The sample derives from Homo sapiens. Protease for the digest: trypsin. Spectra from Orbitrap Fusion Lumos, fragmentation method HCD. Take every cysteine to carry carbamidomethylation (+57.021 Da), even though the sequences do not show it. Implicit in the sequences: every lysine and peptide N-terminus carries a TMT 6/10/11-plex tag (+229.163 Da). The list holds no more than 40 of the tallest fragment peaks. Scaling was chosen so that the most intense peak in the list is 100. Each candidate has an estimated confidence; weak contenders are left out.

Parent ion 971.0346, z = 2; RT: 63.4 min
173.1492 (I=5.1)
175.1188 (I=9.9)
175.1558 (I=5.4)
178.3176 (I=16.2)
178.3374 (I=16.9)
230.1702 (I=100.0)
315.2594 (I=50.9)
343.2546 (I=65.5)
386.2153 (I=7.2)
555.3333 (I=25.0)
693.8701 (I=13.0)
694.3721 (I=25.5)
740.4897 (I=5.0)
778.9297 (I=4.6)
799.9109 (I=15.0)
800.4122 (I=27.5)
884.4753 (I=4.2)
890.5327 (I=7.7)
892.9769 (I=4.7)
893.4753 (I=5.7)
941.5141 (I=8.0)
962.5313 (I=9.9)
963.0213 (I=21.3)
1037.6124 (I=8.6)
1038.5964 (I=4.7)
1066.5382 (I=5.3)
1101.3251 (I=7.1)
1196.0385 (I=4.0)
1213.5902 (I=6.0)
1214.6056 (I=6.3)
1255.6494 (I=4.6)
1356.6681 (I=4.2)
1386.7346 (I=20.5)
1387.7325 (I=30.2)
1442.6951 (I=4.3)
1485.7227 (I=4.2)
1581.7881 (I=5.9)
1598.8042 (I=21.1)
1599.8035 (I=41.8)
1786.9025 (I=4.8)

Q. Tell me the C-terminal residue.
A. R = arginine.

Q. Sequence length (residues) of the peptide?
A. Peptide length = 12 residues.

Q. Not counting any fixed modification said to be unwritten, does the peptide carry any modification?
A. No.

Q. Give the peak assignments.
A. 175.12 is y1; 386.22 is y3; 890.53 is y5; 1037.61 is y6; 1386.73 is y9; 693.87 is y9²⁺; 1598.80 is y11; 799.91 is y11²⁺; 343.25 is b1; 555.33 is b3; 1581.79 is y11-NH3; 315.26 is a1; 962.53 is prec-NH3²⁺; 230.17 is cleaved tag; 800.41 is y11²⁺+i; 1387.73 is y9+i

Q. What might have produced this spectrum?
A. LPDGYEFKFPNR (99%)